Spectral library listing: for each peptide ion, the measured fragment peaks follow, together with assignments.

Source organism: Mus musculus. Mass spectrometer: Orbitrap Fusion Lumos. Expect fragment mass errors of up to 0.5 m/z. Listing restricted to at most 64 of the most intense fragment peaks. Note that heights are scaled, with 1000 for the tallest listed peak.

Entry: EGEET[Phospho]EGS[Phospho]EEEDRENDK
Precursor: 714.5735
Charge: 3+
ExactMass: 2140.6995
mass: [129.15,130.02,141.08,147.11,159.10,169.02,187.03,195.10,213.08,241.08,262.05,270.03,296.11,298.14,324.08,381.13,388.74,453.31,517.88,532.48,538.53,575.53,581.40,587.44,593.35,595.91,600.13,608.27,611.14,616.96,617.79,625.98,636.09,636.75,637.42,643.62,645.21,645.87,648.58,657.53,661.22,665.78,666.44,700.91,701.72,709.84,733.58,742.36,743.24,751.44,752.33,759.32,765.41,776.15,797.89,800.28,806.99,807.84,816.03,871.59,905.31,906.40,1034.34,1272.40]
height: [206,291,109,209,102,289,137,100,177,260,145,177,85,238,152,100,90,128,117,159,124,101,90,131,102,252,87,399,97,765,106,437,91,140,175,142,1000,589,91,162,142,507,219,420,106,275,116,151,117,435,135,92,95,93,96,107,346,96,141,116,131,86,132,87]
ann: ["y1-H2O+","y1-NH3+",null,"y1+","a2+","b2-H2O+","b2+",null,null,null,"y2+",null,null,"b3-H2O+",null,null,"y9+++ or y6++","y7++","y8++",null,null,null,null,null,null,null,null,"b5-H2O+",null,"y10-H3PO4++",null,"b5+",null,null,null,null,"y11-H3PO4++",null,null,null,"y5+","y10++",null,null,null,"y12-H3PO4++",null,null,null,null,null,null,null,null,null,"y13-H3PO4++",null,null,null,null,"y7+","y7+ M+1","y8+",null]
Est. probability: 99%

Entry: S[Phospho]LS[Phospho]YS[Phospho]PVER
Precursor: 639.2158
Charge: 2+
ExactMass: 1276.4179
mass: [126.05,136.08,152.01,155.07,156.07,167.02,175.17,183.12,223.14,224.18,235.13,252.11,253.02,253.95,269.01,280.98,285.12,302.13,302.94,304.14,322.08,350.10,358.11,366.83,387.25,392.57,401.20,401.87,403.25,415.13,437.22,467.19,478.08,483.46,484.09,485.09,492.55,493.38,500.25,501.22,502.00,523.82,526.94,532.80,541.34,542.56,552.20,565.09,569.29,570.27,581.14,582.16,597.37,621.03,649.17,667.22,732.27,733.31,750.22,801.32,802.31,830.42,899.31,900.29]
height: [82,319,108,626,71,64,496,204,463,232,98,528,353,50,52,98,54,58,50,189,66,199,59,129,147,72,289,87,70,68,76,73,74,217,428,77,832,178,1000,383,51,61,76,933,451,52,49,66,541,107,60,144,87,53,64,116,900,355,61,395,115,81,251,63]
ann: [null,"immonium Y",null,null,null,null,"y1+","b2-H3PO4+",null,null,null,null,null,null,null,"b2+","y5-H3PO4++",null,null,"y2+",null,"b3-H3PO4+",null,"y6-H3PO4++",null,null,null,null,"y3+",null,null,null,null,null,null,null,null,null,"y4+","y4+ M+1",null,null,null,null,null,null,null,null,"y5-H3PO4+","y5-H3PO4+ M+1",null,null,null,null,"y5-H2O+","y5+","y6-H3PO4+","y6-H3PO4+ M+1","a5+",null,null,"y6+","y7-H3PO4+","y7-H3PO4+ M+1"]
Est. probability: 99%